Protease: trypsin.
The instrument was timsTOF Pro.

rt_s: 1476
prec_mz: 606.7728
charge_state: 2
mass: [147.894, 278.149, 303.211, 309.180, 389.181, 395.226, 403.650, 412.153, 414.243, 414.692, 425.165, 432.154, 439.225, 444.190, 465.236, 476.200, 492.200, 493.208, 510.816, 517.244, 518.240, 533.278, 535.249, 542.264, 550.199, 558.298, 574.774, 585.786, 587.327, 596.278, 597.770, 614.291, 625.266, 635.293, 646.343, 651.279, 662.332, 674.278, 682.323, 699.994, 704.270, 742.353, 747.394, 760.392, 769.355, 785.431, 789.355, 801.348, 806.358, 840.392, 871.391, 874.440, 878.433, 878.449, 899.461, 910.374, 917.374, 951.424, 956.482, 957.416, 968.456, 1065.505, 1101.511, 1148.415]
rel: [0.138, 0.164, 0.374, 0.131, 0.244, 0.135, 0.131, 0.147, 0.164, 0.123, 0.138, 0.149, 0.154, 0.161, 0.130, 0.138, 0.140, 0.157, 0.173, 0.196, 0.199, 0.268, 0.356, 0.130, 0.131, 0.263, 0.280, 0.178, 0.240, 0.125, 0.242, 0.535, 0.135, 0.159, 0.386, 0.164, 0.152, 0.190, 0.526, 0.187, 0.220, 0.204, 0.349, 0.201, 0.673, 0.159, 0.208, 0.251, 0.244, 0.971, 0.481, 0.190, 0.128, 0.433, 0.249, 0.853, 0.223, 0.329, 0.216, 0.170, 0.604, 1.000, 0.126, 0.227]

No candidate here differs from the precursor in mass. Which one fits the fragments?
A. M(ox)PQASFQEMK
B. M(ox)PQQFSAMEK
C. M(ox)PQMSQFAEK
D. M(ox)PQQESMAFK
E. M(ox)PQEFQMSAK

Candidate A. Totals of matched b and y ions: 8 for A, 4 for B, 3 for C, 3 for D and 3 for E.

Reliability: firm, 99%
Ion assignments:
389.18	y3-18
444.19	b4
517.24	y4-18
535.25	y4
574.77	precursor-64^2
597.77	precursor-18^2
614.29	b6-64
682.32	y5
742.35	b7-64
769.36	y6
806.36	b7
840.39	y7
871.39	b8-64
917.37	b8-18
951.42	y8-17
968.46	y8
1065.51	y9